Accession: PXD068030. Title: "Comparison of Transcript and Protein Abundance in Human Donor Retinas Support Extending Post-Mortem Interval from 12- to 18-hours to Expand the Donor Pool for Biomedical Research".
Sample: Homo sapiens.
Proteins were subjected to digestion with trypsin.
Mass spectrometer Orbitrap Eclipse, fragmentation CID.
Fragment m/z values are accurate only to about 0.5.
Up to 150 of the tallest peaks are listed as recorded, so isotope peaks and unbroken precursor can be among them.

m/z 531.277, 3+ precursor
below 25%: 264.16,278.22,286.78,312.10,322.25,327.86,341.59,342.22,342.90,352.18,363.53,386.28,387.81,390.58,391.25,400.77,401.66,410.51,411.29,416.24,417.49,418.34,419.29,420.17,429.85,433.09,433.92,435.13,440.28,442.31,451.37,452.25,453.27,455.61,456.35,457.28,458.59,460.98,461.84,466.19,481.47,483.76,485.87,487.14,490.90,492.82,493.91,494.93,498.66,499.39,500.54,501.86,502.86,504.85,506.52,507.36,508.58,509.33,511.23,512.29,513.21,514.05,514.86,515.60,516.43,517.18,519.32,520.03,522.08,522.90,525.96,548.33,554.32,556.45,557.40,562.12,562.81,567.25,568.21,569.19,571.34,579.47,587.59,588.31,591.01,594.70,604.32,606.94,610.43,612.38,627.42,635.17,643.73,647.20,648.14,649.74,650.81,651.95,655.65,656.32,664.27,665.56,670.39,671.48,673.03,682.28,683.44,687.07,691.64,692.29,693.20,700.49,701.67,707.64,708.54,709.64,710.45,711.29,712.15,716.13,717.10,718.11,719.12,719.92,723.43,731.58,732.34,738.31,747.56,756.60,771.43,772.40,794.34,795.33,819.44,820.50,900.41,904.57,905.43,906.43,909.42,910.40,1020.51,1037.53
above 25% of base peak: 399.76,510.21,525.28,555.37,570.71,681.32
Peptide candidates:
#1 (tmtpro)-LHQDINDYNR	secure
Modifications: a TMTpro tag on the N-terminus; Molecular formula: C62[13C]7H107N19[15N]2O22; Calculated monoisotopic mass: 1590.8075 Da; Intensity explained: 51%; Backbone bonds with an ion: 7 of 9; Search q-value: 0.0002; Protein's organism: Homo sapiens; Precursor neutral mass: 1590.809 Da; Residues the ladder does not order: Y8-R10
Fragment assignments:
452.25	y3 +YNR
567.25	y4 +D
681.32	y5 +N
794.34	y6 +I
909.42	y7 +D
1037.53	y8 +Q
519.32	y8 2+
418.34	b1 +(tmtpro)-L
555.37	b2 +H
278.22	b2 2+
342.22	b3 2+ +Q
399.76	b4 2+ +D
456.35	b5 2+ +I
513.21	b6 2+ +N
570.71	b7 2+ +D
510.21	y8-H2O 2+
525.28	p-H2O 3+
419.29	b1 isotope
453.27	y3 isotope
556.45	b2 isotope
568.21	y4 isotope
682.28	y5 isotope
795.33	y6 isotope
910.40	y7 isotope